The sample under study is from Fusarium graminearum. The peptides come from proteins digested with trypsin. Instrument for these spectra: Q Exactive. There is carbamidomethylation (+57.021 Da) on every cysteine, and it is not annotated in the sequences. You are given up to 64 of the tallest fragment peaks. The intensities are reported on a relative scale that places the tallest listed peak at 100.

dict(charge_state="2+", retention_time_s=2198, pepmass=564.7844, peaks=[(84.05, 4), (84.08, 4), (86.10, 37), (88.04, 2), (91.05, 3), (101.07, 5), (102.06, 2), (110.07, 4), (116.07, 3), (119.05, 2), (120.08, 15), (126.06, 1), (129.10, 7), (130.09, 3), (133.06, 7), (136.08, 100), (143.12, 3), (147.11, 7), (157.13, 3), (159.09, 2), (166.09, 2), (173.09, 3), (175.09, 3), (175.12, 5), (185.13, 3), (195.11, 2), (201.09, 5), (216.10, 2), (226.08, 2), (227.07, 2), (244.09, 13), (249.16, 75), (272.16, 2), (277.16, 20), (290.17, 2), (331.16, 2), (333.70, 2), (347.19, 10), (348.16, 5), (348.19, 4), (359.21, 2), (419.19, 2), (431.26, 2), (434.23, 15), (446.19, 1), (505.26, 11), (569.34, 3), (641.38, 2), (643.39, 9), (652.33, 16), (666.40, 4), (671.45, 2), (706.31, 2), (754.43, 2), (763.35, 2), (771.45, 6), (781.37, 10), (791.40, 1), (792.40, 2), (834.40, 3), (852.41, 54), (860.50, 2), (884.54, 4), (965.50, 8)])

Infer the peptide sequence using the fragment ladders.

The neutral mass is 1127.554 Da for the 2+ precursor at m/z 564.7844.

Stepping through the y ions from the C-terminus, beginning from water plus a proton (19.018):
y1 147.11: +128.09 = K
y2 290.17: +143.06 = E(+14.02)
y3 347.19: +57.02 = G
y4 434.23: +87.04 = S
y5 505.26: +71.03 = A
y6 652.33: +147.07 = F
y7 781.37: +129.04 = E
y8 852.41: +71.04 = A
y9 965.50: +113.09 = L/I
Beyond the last y ion, up to the whole peptide (MH+): 163.06 = Y

The b ions, taken from the N-terminus, build up from a proton (1.007):
b2 277.16: +276.15 = a gap that may be L/I + Y (this step gives no order)
b3 348.19: +71.03 = A

Answer: the peptide is YLAEFASGE(me)K, with calculated mass 1127.550 Da. Caveat: nothing in these steps tells L from I.

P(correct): 90%
Ions assigned: {"147.11": "y1", "290.17": "y2", "347.19": "y3", "434.23": "y4", "505.26": "y5", "652.33": "y6", "781.37": "y7", "852.41": "y8", "965.50": "y9", "277.16": "b2", "348.19": "b3", "129.10": "y1-H2O", "130.09": "y1-NH3", "272.16": "y2-H2O", "834.40": "y8-H2O", "249.16": "a2", "157.13": "internal LA-CO", "173.09": "internal AE-CO", "185.13": "internal LA", "201.09": "internal AE", "216.10": "internal ASG", "348.16": "internal AEF", "419.19": "internal AEFA", "84.05": "imm(E-H2O)", "84.08": "imm(K-NH3)", "86.10": "imm(L/I)", "102.06": "imm(E)", "120.08": "imm(F)", "136.08": "imm(Y)"}